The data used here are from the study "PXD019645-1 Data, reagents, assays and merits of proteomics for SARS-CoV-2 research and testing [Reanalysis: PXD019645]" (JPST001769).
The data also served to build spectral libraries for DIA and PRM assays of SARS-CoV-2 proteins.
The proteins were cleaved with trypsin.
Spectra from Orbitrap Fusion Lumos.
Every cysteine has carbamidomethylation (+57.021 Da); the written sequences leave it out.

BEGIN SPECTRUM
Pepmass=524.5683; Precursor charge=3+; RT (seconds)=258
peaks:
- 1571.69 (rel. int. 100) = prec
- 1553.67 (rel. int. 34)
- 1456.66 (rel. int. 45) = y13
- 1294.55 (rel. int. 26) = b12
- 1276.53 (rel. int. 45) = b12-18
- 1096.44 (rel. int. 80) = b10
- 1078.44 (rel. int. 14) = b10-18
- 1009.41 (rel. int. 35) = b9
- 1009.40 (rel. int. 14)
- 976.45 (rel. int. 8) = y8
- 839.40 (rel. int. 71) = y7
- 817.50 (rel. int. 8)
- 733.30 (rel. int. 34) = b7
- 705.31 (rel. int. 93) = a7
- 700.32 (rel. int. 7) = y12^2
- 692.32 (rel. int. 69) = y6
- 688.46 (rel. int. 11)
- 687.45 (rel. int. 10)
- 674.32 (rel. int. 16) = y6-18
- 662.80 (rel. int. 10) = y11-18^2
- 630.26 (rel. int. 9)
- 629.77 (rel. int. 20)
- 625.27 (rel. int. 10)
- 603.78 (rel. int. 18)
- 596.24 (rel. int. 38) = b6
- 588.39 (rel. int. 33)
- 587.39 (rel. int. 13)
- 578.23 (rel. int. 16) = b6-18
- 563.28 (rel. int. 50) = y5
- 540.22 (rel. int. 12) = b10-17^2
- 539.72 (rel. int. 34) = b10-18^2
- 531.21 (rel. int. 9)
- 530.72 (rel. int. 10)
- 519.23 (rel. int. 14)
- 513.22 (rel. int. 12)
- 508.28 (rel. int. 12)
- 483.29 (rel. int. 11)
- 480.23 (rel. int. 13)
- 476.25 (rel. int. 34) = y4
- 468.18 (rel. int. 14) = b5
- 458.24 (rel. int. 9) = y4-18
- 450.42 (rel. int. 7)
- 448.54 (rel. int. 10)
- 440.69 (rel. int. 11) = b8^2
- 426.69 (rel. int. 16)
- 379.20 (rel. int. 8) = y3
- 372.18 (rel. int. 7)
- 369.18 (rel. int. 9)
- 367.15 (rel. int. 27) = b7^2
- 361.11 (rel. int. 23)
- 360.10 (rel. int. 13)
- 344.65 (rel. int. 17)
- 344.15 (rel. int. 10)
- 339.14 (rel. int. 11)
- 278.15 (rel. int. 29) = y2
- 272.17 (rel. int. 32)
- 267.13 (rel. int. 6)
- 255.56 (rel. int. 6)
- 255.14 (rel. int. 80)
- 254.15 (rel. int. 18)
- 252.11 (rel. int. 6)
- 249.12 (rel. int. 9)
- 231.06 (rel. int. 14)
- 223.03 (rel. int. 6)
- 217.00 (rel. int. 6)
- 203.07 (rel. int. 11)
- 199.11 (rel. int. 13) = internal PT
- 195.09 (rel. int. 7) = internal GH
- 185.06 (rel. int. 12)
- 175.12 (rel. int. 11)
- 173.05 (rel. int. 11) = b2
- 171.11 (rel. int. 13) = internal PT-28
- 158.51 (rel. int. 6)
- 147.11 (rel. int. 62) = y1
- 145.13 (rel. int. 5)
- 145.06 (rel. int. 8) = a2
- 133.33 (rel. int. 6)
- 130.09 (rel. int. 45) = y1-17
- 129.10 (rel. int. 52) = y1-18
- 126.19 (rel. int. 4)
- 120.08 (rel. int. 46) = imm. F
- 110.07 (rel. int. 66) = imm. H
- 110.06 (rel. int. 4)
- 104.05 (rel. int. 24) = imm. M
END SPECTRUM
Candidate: DGGHTQHFESPTMK
Est. probability: 99%
Modified residues: none
Elemental formula: C66H98N20O23S
Precursor mass error: -0.2 ppm
Matched intensity: 67%
Neutral mass: 1570.683 Da
Stretches of unproven order: G3-T5